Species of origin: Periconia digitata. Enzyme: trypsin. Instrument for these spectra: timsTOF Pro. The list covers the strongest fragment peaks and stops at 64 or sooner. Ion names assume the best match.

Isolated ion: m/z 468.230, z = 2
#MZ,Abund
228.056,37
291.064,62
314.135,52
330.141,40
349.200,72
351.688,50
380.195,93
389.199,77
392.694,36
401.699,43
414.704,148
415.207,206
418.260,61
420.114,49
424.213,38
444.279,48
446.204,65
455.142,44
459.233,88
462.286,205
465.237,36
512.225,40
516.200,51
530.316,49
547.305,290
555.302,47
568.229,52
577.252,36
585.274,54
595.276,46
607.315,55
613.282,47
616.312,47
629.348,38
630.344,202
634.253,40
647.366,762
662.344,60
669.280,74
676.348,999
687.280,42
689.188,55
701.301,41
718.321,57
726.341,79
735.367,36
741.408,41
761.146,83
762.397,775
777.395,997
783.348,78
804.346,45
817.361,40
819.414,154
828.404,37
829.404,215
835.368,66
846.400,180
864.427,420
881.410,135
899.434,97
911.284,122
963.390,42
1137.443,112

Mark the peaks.
418.260 is y4+, 547.305 is y5+ +E, 676.348 is y6+ +E, 777.395 is y7+ +T, 389.199 is y7++, 864.427 is y8+ +S, 718.321 is b7+, 380.195 is y7-H2O++, 459.233 is parent-H2O++

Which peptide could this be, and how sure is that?
ASTEESLAK
Reliability: 99%

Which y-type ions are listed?
y4, y5, y6, y7 and y8.

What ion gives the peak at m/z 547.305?
The peak at m/z 547.305 is y5+: the last 5 residues (ESLAK), charge 1+.